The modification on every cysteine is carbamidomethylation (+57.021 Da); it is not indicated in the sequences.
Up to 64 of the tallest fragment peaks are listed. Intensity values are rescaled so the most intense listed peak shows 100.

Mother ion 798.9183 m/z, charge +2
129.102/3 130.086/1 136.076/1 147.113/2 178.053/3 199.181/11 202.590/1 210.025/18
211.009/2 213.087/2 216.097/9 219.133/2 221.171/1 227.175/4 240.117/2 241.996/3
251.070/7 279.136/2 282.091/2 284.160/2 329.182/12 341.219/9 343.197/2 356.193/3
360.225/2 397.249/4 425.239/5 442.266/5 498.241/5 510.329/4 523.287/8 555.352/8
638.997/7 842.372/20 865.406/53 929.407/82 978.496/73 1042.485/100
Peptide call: LITNLLSGM[+15.9949]DYNVK
Certainty: 99%
Alternative assignments: -
Modifications: oxidation on M9 | Precursor mass error: -0.5 ppm | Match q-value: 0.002 | Protein's organism: Homo sapiens | Observed mass: 1595.822 Da | Cleavage: one end was not made by the enzyme | Residues the ladder does not order: T3-N4, G8-D10, N12-V13
Peaks accounted for: 147.11 is y1, 360.23 is y3, 523.29 is y4, 842.37 is y7, 929.41 is y8, 1042.49 is y9, 227.18 is b2, 442.27 is b4, 555.35 is b5, 129.10 is y1-H2O, 130.09 is y1-NH3, 343.20 is y3-NH3, 865.41 is y8-CH4SO, 978.50 is y9-CH4SO, 425.24 is b4-NH3, 199.18 is a2, 216.10 is internal-TN, 329.18 is internal-ITN, 341.22 is internal-NLL, 136.08 is imm. Y

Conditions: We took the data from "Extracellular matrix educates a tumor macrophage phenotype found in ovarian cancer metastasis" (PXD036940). The origin of the sample is Homo sapiens. Decellularized tissue sections; ECM enriched, solubilized in 8 M urea, reduced, alkylated, Lys-C and trypsin digested; label-free nanoUPLC-MS/MS (Orbitrap), Mascot search. The sample: clinical group: ovarian cancer metastasis; extract: ECM enrichment, urea solubilization, trypsin digest. The sample was digested using trypsin. The data come from Q Exactive.